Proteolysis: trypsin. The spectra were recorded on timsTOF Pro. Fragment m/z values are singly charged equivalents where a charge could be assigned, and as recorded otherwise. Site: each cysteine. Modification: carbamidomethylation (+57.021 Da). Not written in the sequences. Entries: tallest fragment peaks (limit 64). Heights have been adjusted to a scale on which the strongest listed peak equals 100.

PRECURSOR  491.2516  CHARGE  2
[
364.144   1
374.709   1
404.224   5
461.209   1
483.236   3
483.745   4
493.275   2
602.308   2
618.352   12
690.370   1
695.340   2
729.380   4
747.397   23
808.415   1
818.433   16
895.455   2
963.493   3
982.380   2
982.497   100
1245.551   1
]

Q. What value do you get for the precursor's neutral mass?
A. Neutral mass = 2 × (m/z − 1.00728) = 980.489 Da.

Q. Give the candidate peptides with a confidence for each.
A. YAEK(+86.04)QTR (fairly confident, 90%)

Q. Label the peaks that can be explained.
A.
ion	m/z
b3	364.144
y3	404.224
y4	618.352
y5-H2O	729.380
y5	747.397
y6	818.433